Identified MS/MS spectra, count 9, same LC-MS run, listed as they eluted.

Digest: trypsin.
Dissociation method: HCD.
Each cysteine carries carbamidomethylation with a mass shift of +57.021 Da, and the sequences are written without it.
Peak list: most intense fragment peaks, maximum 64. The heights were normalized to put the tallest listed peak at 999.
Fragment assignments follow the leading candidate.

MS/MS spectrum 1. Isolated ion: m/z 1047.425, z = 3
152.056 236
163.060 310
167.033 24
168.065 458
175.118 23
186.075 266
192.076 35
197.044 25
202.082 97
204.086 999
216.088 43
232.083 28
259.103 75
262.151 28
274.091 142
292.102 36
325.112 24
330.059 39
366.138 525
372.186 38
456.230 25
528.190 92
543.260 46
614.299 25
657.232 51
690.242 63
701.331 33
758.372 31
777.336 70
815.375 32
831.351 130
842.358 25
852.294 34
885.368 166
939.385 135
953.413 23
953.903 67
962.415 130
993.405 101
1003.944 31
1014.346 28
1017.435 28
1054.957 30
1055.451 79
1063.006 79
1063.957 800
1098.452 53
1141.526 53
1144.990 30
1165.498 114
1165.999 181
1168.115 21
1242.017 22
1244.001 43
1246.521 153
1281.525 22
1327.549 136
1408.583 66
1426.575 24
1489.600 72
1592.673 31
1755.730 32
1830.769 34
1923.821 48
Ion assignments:
HexNAc: 204.086
Y1++: 1063.957
HexHexNAc: 366.138
HexNAc-2H2O: 168.065
HexNAc-H2O: 186.075
Y2++ iso1: 1165.999
Y4+++: 885.368
Y3++: 1246.521
Y4++: 1327.549
Y5+++: 939.385
Y0++: 962.415
Y3+++: 831.351
Y2++: 1165.498
b2: 202.082
Hex2HexNAc: 528.190
b3: 259.103
Y2+++: 777.336
Y5++: 1408.583
Y0: 1923.821
y5: 543.260
b4: 372.186
y7: 701.331
y8: 815.375
y2: 262.151
y6: 614.299
y4: 456.230
y1: 175.118
Peptide: NSGLYTCQANNSASGHSR with an N-glycan of about 1216 Da, composition not settled, 0.90

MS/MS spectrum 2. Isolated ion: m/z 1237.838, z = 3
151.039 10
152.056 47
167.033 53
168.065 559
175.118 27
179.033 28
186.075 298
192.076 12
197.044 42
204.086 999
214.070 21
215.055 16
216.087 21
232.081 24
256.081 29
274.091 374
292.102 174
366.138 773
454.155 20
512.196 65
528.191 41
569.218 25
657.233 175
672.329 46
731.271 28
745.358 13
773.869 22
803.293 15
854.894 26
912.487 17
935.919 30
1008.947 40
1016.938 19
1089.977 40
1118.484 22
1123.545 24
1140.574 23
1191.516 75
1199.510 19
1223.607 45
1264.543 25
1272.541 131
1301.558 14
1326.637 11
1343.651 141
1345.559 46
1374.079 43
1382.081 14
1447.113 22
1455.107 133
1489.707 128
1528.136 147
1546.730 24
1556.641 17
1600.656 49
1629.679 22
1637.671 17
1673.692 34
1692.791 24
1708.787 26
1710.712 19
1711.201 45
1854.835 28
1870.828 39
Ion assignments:
HexNAc: 204.086
HexHexNAc: 366.138
HexNAc-2H2O: 168.065
NeuAc-H2O: 274.091
HexNAc-H2O: 186.075
HexHexNAcNeuAc: 657.233
NeuAc: 292.102
Y1: 1343.651
Y1+Fuc: 1489.707
HexHexNAcFuc: 512.196
Y1++: 672.329
Hex2HexNAc: 528.191
Y4: 1870.828
Y4++: 935.919
y1: 175.118
Y3: 1708.787
Y3++: 854.894
Y2: 1546.730
Y2+Fuc: 1692.791
Y0: 1140.574
Y2++: 773.869
Y5++: 1016.938
y8: 912.487
Y1+Fuc++: 745.358
Peptide: NNHTASILDR with an N-glycan of about 2571 Da, composition not settled, 0.90

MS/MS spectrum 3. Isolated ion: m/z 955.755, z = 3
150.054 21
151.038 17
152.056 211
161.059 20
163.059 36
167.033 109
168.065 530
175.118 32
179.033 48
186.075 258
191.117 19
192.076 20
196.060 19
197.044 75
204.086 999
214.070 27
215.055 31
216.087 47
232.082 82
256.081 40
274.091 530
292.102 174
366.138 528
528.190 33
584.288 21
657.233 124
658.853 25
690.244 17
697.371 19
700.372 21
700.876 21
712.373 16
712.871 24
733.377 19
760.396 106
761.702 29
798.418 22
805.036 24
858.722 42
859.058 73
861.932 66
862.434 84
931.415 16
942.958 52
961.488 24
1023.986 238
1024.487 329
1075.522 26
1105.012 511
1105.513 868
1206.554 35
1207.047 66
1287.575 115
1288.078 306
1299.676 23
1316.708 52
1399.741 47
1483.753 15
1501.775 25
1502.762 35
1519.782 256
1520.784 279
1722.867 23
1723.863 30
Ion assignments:
HexNAc: 204.086
Y5++ iso1: 1105.513
HexNAc-2H2O: 168.065
NeuAc-H2O: 274.091
HexHexNAc: 366.138
Y5++: 1105.012
Y4++ iso1: 1024.487
Y1 iso1: 1520.784
HexNAc-H2O: 186.075
Y1: 1519.782
Y4++: 1023.986
NeuAc: 292.102
HexHexNAcNeuAc: 657.233
Y1++: 760.396
Y2++ iso1: 862.434
Y2++: 861.932
Y3++: 942.958
Y0: 1316.708
Hex2HexNAc: 528.190
y1: 175.118
Y2 iso1: 1723.863
y9: 1075.522
Y0++: 658.853
y8: 961.488
Y2: 1722.867
y7: 798.418
y5: 584.288
y6: 697.371
Peptide: KLN[+1548.5448]YTLSQGHR, 0.90
Formula: C116H189N23O60
Calculated monoisotopic mass: 2864.2445 Da

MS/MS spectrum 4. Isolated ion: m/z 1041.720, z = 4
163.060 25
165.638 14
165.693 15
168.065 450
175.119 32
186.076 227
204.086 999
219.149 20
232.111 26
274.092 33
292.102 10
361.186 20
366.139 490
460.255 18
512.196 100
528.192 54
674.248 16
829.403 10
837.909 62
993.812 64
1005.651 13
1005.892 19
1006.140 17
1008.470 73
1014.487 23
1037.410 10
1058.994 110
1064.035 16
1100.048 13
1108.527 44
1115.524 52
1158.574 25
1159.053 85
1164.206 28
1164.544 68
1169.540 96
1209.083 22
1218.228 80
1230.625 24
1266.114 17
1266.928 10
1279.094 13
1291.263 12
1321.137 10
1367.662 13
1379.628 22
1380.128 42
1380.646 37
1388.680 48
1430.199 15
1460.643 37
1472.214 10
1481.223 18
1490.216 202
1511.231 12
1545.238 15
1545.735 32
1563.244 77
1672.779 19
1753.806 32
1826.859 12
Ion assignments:
HexNAc: 204.086
HexHexNAc: 366.139
HexNAc-2H2O: 168.065
HexNAc-H2O: 186.076
Y1++: 1490.216
y18++: 1058.994
HexHexNAcFuc: 512.196
Y4+++: 1169.540
y20++: 1159.053
Y1+Fuc++: 1563.244
y17++: 1008.470
Y1+++: 993.812
y14++: 837.909
Hex2HexNAc: 528.192
Y3+++: 1115.524
Y0++: 1388.680
y19++: 1108.527
y1: 175.119
Y4++: 1753.806
y11: 1230.625
b3: 361.186
a2: 219.149
Y3++: 1672.779
b4: 460.255
y14-NH3++: 829.403
Peptide: FVNVTVTPEDQCRPNNVCTGVLTR carrying about 1388 Da of N-glycan of unsettled composition, 0.90

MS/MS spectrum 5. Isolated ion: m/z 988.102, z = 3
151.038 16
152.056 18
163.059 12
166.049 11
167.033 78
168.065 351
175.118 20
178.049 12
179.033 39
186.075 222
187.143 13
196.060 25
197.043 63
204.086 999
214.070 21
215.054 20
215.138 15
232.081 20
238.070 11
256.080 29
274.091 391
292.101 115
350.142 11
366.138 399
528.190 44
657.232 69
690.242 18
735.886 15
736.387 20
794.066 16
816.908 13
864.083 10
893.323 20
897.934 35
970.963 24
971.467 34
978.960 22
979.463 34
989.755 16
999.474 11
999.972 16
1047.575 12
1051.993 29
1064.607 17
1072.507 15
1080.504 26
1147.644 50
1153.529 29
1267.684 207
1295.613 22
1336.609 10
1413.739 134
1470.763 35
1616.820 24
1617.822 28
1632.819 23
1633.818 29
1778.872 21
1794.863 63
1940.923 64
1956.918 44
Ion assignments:
HexNAc: 204.086
HexHexNAc: 366.138
NeuAc-H2O: 274.091
HexNAc-2H2O: 168.065
HexNAc-H2O: 186.075
Y1: 1267.684
Y1+Fuc: 1413.739
NeuAc: 292.101
HexHexNAcNeuAc: 657.232
Y4: 1794.863
Hex2HexNAc: 528.190
Y5: 1956.918
Y2: 1470.763
Y4++: 897.934
Y5++ iso1: 979.463
Y3 iso1: 1633.818
Y2+Fuc iso1: 1617.822
Y2+Fuc: 1616.820
Y3: 1632.819
Y5++: 978.960
Y2++ iso1: 736.387
y1: 175.118
Y0: 1064.607
Y2++: 735.886
b2: 215.138
a2: 187.143
Y3++: 816.908
Peptide: TLTLFN[+1897.6821]VTR, 0.90
Formula: C121H200N18O66
Calculated monoisotopic mass: 2961.2847 Da

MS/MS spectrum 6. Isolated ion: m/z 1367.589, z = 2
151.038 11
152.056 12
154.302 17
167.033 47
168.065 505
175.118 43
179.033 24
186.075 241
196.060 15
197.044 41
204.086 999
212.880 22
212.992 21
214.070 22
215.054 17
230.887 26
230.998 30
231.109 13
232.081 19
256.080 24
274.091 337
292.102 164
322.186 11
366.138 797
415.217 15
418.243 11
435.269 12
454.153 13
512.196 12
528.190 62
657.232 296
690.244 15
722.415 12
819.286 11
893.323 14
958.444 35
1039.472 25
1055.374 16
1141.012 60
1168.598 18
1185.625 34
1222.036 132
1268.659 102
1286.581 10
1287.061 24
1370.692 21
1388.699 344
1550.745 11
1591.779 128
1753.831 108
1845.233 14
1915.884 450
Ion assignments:
HexNAc: 204.086
HexHexNAc: 366.138
HexNAc-2H2O: 168.065
Y4: 1915.884
Y1: 1388.699
NeuAc-H2O: 274.091
HexHexNAcNeuAc: 657.232
HexNAc-H2O: 186.075
NeuAc: 292.102
Y2: 1591.779
Y3: 1753.831
Hex2HexNAc: 528.190
y1: 175.118
Y4++: 958.444
Y0: 1185.625
Y5++: 1039.472
y6: 722.415
y3: 435.269
y3-NH3: 418.243
y2: 322.186
Peptide: SYNVTSVLFR, glycosylated (about 1549 Da of glycan, composition uncertain), 0.90

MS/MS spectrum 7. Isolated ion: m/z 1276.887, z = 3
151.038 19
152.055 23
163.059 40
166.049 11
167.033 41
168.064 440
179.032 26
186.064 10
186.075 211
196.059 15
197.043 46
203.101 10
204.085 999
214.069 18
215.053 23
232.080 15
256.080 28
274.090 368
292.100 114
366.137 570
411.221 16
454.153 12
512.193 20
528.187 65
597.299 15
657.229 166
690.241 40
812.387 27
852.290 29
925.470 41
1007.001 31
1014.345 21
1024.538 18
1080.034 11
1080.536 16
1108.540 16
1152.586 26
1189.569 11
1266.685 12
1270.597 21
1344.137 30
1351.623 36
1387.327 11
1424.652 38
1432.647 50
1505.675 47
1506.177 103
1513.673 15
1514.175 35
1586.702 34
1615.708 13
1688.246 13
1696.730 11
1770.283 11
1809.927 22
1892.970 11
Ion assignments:
HexNAc: 204.085
HexHexNAc: 366.137
HexNAc-2H2O: 168.064
NeuAc-H2O: 274.090
HexNAc-H2O: 186.075
HexHexNAcNeuAc: 657.229
NeuAc: 292.100
Hex2HexNAc: 528.187
y7: 925.470
Y5++: 1351.623
Y1++: 1007.001
y6: 812.387
y9: 1152.586
Y0: 1809.927
Y4++: 1270.597
HexHexNAcFuc: 512.193
y8: 1024.538
Y1+Fuc++ iso1: 1080.536
Y2++: 1108.540
y3: 411.221
y4: 597.299
Y3++: 1189.569
Y1+Fuc++: 1080.034
internal-TT: 203.101
Peptide: LN[+2018.7084]DTTLQVLNTWYTK, 0.90
Formula: C159H254N24O83
Calculated monoisotopic mass: 3827.6393 Da

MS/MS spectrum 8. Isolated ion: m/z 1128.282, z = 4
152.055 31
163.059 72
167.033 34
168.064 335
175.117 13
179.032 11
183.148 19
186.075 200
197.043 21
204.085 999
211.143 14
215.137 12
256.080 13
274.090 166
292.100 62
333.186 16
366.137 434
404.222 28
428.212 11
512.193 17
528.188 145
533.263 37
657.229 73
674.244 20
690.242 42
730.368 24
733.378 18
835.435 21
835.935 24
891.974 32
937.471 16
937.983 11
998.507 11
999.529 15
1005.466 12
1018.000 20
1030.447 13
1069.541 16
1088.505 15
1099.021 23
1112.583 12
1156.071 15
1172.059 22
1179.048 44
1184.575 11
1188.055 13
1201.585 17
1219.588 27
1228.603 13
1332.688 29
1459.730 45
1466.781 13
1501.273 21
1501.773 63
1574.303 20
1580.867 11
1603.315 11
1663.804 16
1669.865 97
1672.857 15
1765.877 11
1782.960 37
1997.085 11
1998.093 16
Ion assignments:
HexNAc: 204.085
HexHexNAc: 366.137
HexNAc-2H2O: 168.064
HexNAc-H2O: 186.075
Hex2HexNAc: 528.188
Y2++ iso1: 1501.773
y5: 533.263
y4: 404.222
Y2++: 1501.273
Y2+Fuc++: 1574.303
internal-LP-CO: 183.148
y7: 733.378
HexHexNAcFuc: 512.193
y3: 333.186
internal-LP: 211.143
y14: 1466.781
y1: 175.117
b11-NH3: 1112.583
internal-LT: 215.137
b4: 428.212
b10-H2O: 998.507
Peptide: EANLTSSVTILPLPLQNATVEAGTR carrying about 1915 Da of N-glycan of unsettled composition, 0.90

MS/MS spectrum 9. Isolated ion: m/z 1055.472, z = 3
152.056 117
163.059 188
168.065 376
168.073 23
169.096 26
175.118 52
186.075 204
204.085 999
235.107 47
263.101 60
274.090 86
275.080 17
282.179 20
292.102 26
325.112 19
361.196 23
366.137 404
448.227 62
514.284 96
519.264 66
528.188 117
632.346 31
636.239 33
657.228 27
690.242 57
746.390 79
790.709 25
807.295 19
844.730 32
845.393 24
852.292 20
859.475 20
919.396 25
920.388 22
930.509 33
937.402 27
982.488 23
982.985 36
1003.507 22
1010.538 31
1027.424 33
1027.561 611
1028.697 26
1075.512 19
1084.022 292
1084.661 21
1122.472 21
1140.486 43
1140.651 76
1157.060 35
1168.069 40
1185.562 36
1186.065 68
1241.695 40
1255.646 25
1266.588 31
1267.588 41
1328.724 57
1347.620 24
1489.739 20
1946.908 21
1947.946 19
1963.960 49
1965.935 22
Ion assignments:
HexNAc: 204.085
y9: 1027.561
HexHexNAc: 366.137
HexNAc-2H2O: 168.065
Y1++: 1084.022
HexNAc-H2O: 186.075
Hex2HexNAc: 528.188
y9++: 514.284
y6: 746.390
y10: 1140.651
Y2++ iso1: 1186.065
y4: 519.264
y3: 448.227
b2: 263.101
y12: 1328.724
y1: 175.118
Y0: 1963.960
a2: 235.107
y11: 1241.695
Y0++ iso1: 982.985
Y2++: 1185.562
Y1+Fuc++: 1157.060
y8: 930.509
b5: 636.239
Y3+++: 844.730
y9-NH3: 1010.538
Y3++: 1266.588
y5: 632.346
b8: 937.402
internal-PA: 169.096
b8-H2O: 919.396
Y2+++: 790.709
Y4++: 1347.620
y2: 361.196
Y0++: 982.488
y7: 859.475
internal-LPA: 282.179
b7-NH3: 807.295
internal-NC: 275.080
Peptide: DFVNCSTLPALNLASWR, glycosylated (about 1200 Da of glycan, composition uncertain), 0.90